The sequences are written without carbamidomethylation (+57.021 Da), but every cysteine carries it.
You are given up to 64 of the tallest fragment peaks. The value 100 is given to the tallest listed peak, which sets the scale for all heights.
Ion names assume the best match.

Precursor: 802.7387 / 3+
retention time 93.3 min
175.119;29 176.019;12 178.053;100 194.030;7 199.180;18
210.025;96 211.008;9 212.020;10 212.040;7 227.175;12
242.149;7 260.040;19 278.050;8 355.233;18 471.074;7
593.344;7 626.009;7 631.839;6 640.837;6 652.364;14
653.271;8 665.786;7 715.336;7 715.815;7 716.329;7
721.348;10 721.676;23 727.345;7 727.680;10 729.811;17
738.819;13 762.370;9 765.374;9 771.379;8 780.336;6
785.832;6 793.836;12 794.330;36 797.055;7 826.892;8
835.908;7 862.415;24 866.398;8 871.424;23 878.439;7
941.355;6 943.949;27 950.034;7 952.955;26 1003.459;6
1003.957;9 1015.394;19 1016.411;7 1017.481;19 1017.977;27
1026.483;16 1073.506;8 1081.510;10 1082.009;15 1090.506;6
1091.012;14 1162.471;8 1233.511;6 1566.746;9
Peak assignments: 175.119 (y1); 943.949 (y17-H2O 2+); 1017.977 (y18-NH3 2+); 952.955 (y17 2+); 862.415 (y16-H2O 2+); 871.424 (y16 2+); 1017.481 (y18-H2O 2+); 355.233 (b3); 199.180 (a2); 1026.483 (y18 2+); 1082.009 (y19-NH3 2+); 1091.012 (y19 2+ isotope); 227.175 (b2); 727.680 (y19 3+ isotope); 1081.510 (y19-H2O 2+); 762.370 (y14-H2O 2+); 771.379 (y14 2+); 826.892 (y15-H2O 2+); 797.055 (precursor-NH3 3+); 727.345 (y19 3+); 835.908 (y15 2+); 1090.506 (y19 2+); 640.837 (y12 2+); 631.839 (y12-H2O 2+)
Peptide: LLQFYAETCPAPERGGAVRDR (prob. 90%)
Modifications: only the fixed ones
Monoisotopic mass: 2405.1910 Da
Precursor error: +1.4 ppm
Share of listed intensity explained: 38%
Cleavages seen: 8 of 20
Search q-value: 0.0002

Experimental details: Organisms in this study: Homo sapiens and Mus musculus. Digested with trypsin. The measurements were made on Q Exactive.